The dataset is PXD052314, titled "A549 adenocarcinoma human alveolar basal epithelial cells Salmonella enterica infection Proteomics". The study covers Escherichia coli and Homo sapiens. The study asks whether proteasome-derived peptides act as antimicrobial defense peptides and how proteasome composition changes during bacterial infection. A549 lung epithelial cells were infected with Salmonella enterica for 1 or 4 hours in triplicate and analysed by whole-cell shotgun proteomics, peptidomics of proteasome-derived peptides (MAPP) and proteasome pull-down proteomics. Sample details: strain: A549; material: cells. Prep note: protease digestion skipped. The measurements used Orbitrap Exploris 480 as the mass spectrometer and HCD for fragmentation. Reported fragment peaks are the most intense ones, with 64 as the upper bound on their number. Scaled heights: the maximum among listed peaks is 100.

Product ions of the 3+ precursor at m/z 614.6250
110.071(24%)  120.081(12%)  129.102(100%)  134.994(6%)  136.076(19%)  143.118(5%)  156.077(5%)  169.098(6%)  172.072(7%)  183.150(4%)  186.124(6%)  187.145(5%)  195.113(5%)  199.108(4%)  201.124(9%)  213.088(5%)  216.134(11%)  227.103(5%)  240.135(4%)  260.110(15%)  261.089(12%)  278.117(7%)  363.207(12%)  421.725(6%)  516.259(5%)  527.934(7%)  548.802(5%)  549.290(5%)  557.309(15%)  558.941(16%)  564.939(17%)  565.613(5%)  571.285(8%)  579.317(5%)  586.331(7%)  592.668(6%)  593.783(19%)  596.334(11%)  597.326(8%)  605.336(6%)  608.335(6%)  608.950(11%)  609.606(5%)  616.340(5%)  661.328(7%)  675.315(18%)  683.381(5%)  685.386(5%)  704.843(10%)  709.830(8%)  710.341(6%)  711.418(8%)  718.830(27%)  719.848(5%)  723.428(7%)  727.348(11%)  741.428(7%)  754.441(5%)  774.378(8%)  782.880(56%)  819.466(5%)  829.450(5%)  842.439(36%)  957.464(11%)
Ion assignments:
278.12,y2
363.21,b6^2
593.78,b10^2
675.32,b11^2
718.83,b12^2
782.88,b13^2
261.09,y2-17
709.83,b12-18^2
608.95,p-17^3
136.08,Imm-Y
Top hit: RSIRPDNMSEYSKQM, probability 90%
PTMs: none; Chemical formula: C75H124N24O26S2; Calculated monoisotopic mass: 1840.8560 Da; Mass error: -1.5 ppm; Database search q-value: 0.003; Neutral mass: 1840.853 Da